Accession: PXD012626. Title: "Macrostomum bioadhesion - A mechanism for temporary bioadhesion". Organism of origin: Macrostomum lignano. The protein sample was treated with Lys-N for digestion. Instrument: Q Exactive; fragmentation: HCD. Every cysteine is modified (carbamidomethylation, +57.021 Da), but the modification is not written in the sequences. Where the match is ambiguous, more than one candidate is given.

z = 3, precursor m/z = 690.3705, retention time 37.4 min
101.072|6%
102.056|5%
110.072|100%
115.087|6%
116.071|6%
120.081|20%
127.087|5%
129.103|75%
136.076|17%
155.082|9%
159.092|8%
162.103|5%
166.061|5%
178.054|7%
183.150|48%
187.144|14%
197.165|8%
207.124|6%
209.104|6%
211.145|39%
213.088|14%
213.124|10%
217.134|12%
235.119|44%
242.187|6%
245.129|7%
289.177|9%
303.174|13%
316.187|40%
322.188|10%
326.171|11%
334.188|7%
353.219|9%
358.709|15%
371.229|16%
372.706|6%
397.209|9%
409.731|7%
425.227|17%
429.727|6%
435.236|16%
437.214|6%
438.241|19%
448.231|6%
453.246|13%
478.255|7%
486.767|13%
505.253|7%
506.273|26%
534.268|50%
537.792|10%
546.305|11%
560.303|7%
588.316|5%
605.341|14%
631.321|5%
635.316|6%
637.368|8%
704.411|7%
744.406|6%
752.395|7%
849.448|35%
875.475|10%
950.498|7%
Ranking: {"KLEPHVNGPFTPDLAHPIS": "99%"}
PTMs: none
Formula: C95H145N25O27
Theoretical neutral mass: 2068.0742 Da
Precursor mass error: +7.5 ppm
Bonds covered: 13 of 18
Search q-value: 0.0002
Peak assignments:
imm. H 110.072
internal-PDLAH 534.268
internal-PI-CO 183.150
internal-PH 235.119
y3 316.187
internal-PI 211.145
y8 849.448
y5-H2O 506.273
imm. F 120.081
b8++ 438.241
y8++ 425.227
b3 371.229
y4-H2O 435.236
internal-PD 213.088
b5 605.341
b9++ 486.767
y4 453.246
b5++ 303.174
internal-PF-CO 217.134
internal-PDL 326.171
b8 875.475
internal-LAH 322.188
b3-H2O 353.219
internal-GP 155.082
internal-PDLA 397.209
y6 637.368
internal-PF 245.129
b7++ 409.731
b9-NH3++ 478.255
b6 704.411
internal-PHV 334.188
y7 752.395
y9 950.498
internal-PHVNG 505.253
b10++ 560.303
internal-AH 209.104
b2 242.187
b8-NH3++ 429.727
internal-DLAH 437.214
internal-PHVN 448.231
internal-PH-CO 207.124
internal-PDLAHP 631.321
internal-GP-CO 127.087
imm. E 102.056
b5-NH3 588.316